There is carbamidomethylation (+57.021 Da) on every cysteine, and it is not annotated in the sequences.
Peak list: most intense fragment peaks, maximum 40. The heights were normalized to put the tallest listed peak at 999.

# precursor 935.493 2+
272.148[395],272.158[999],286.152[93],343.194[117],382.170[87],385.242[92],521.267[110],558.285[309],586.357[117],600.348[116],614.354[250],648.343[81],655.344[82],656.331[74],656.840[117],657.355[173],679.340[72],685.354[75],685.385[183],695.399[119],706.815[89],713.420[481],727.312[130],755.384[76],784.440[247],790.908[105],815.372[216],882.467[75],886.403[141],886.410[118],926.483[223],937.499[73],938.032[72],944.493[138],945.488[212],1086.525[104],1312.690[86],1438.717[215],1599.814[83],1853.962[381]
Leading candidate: LVSGGSLVACPATVGSAAPVG, 90%
Mods: only the fixed ones | Molecular formula: C80H136N22O27S | Calculated monoisotopic mass: 1868.9666 Da | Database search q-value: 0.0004 | Source protein: OAR protein (CCNA_00974, A0A0H3C6X0) | Neutral mass: 1868.971 Da | Specificity: one end was not made by the enzyme | Order not shown by the fragments: L1-L7, P11-T13, G15-A17, P19-G21
Peak labels:
- 272.16: y3
- 713.42: b8
- 558.29: y7
- 614.35: b7
- 926.48: y11
- 1438.72: b16-H2O
- 657.36: y8
- 944.49: b10
- 695.40: b8-H2O
- 343.19: y4
- 586.36: a7
- 1086.53: y12
- 1312.69: b14

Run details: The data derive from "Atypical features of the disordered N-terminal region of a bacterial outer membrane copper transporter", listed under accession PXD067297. Sample source (organism): Caulobacter vibrioides NA1000. Experimental condition: strain: NA1000; medium: PYE. The digesting enzyme was trypsin. Data were collected on timsTOF Pro.